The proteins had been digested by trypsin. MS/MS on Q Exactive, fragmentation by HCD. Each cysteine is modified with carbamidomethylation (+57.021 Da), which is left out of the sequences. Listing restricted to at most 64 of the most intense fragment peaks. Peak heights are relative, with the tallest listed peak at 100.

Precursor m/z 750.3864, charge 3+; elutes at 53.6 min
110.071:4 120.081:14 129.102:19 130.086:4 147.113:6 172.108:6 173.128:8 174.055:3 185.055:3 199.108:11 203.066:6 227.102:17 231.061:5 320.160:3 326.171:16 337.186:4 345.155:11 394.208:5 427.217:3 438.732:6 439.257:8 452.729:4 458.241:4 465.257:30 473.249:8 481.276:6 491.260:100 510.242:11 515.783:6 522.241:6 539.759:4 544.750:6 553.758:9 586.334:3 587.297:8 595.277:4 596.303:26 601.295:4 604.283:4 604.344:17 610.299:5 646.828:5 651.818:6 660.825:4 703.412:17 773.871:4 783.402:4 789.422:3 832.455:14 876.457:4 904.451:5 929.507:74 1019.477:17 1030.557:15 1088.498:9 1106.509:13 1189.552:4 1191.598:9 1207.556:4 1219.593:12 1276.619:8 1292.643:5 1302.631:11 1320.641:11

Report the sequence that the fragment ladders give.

The precursor, m/z 750.3864 with charge state 3+, has neutral mass 2248.137 Da.

y ladder as read from the C-terminus, with water plus a proton (19.018) as the base:
y1 147.113: +128.095 = K
y2 337.186: +190.073 = W(+3.99)
y3 394.208: +57.022 = G
y4 491.260: +97.052 = P
y5 604.344: +113.084 = L/I
y6 703.412: +99.068 = V
y7 832.455: +129.043 = E
y8 929.507: +97.052 = P
y9 1030.557: +101.050 = T
Subtracting the last y ion from MH+: 1218.59 = a gap of unknown composition

b ions in order from the N-terminus, measured from a proton (1.007):
b2 231.061: +230.054 = tentatively D + D
b(n) 904.451: +673.390 = a gap of unknown composition
b(n) 1019.477: +115.026 = D
b(n) 1106.509: +87.032 = S
b(n) 1219.593: +113.084 = L/I
b(n) 1320.641: +101.048 = T

Combined: [230.054 Da][673.390 Da]DSLTPEVLPGW[Trp->Kynurenin]K. These steps give only the mass of each gap. I and L are not distinguished.

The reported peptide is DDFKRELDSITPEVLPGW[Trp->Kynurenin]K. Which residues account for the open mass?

230.054: DD, 230.054 by calculation
673.390: FKREL, 673.391 by calculation
Whole peptide: calculated 2248.138 Da, measured 2248.137.

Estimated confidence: very likely, 90%
Annotated peaks:
120.081	F immonium
129.102	y1-H2O+
130.086	y1-NH3+
147.113	y1+
199.108	internal TP
203.066	a2+
227.102	internal PE
231.061	b2+
320.160	y2-NH3+
326.171	internal PEV
337.186	y2+
345.155	internal PGW[Trp->Kynurenin]
394.208	y3+
427.217	internal TPEV
439.257	internal PEVL
452.729	b7++
458.241	internal LPGW[Trp->Kynurenin]
465.257	y8++
473.249	y4-H2O+
491.260	y4+
510.242	b8++
515.783	y9++
544.750	b9-H2O++
553.758	b9++
601.295	b10-H2O++
604.344	y5+
610.299	b10++
651.818	b11-H2O++
660.825	b11++
703.412	y6+
773.871	b13++
832.455	y7+
876.457	a7+
904.451	b7+
929.507	y8+
1019.477	b8+
1030.557	y9+
1088.498	b9-H2O+
1106.509	b9+
1191.598	a10+
1219.593	b10+
1292.643	a11+
1302.631	b11-H2O+
1320.641	b11+